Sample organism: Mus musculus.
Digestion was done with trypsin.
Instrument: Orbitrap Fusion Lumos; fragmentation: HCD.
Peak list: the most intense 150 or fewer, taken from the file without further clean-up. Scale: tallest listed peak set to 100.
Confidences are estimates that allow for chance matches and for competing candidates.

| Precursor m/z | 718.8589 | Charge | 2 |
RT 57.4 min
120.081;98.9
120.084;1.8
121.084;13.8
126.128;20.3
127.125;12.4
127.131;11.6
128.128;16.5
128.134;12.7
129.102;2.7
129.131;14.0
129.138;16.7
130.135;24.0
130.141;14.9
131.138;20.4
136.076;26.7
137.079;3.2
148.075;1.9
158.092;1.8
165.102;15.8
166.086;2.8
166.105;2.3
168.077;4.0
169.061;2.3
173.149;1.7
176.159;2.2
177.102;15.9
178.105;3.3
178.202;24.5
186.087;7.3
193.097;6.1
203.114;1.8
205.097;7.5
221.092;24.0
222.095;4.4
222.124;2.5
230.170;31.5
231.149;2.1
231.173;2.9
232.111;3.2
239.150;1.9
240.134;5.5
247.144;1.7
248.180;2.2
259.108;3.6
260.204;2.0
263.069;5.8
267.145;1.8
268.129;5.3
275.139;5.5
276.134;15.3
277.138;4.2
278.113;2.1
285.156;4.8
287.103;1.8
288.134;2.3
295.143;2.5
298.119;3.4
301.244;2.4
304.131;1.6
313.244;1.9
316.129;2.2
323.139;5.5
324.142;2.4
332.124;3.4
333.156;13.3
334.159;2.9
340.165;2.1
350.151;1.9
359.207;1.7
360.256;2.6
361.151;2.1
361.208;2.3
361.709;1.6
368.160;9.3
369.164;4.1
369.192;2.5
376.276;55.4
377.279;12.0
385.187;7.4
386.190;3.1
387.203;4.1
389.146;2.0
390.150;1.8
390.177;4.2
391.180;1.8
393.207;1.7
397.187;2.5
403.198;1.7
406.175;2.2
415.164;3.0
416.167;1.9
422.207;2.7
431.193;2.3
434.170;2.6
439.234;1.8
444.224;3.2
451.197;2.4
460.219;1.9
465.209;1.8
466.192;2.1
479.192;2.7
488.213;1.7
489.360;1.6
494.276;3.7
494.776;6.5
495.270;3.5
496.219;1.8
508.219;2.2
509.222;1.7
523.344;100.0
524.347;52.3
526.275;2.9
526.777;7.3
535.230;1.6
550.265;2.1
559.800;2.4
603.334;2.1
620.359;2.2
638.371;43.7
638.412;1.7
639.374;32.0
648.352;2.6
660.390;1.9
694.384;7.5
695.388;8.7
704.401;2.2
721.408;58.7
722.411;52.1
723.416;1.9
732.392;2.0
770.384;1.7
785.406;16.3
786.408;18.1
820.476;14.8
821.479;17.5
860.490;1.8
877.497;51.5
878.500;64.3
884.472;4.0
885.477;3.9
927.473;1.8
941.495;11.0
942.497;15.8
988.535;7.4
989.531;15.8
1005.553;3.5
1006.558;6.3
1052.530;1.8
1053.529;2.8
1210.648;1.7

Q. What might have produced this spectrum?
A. YGFQGVM[+15.9949]DFK[+229.1629]
Match probability: 99%

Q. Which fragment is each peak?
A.
ion	m/z
y2	523.344
F immonium	120.081
y4-CH4SO	721.408
y1	376.276
y2 isotope	524.347
y4-CH4SO isotope	722.411
y6-CH4SO	877.497
y3	638.371
y3 isotope	639.374
whole tag	230.170
Y immonium	136.076
b2	221.092
reporter ion	130.135
reporter ion	131.138
reporter ion	126.128
reporter ion	129.138
reporter ion	128.128
y4	785.406
int GF-CO	177.102
int FQ	276.134
reporter ion	130.141
y5-CH4SO	820.476
reporter ion	129.131
F immonium isotope	121.084
int GFQ	333.156
reporter ion	128.134
reporter ion	127.125
y1 isotope	377.279
reporter ion	127.131
y6	941.495
b3	368.160
int GF	205.097
int QG	186.087
a2	193.097
int M[+15.9949]D	263.069
int QGV	285.156
b2 isotope	222.095
int GFQG	390.177
int FQ isotope	277.138
b3 isotope	369.164
y5	884.472
y5 isotope	885.477
y7-CH4SO	1005.553
int GF-CO isotope	178.105
Y immonium isotope	137.079
whole tag isotope	231.173
int GFQ isotope	334.159
y7-H2O^2+	526.275
b4-NH3	479.192
y3-H2O	620.359
a3	340.165
b3-H2O	350.151
y4-CH4SO 2nd isotope	723.416
y7-NH3	1052.530
b4	496.219
int GFQG isotope	391.180
int QG-CO	158.092
int GVM[+15.9949]	304.131
b5-H2O	535.230

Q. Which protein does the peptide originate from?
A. Phytanoyl-CoA dioxygenase, peroxisomal (Phyh, O35386), residues 312 to 321.

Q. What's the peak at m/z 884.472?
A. m/z 884.472 is identified as y5, representing the last 5 residues (VMDFK), charge 1+.

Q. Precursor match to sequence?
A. The m/z should be 718.8577 in theory, so the error is +1.6 ppm.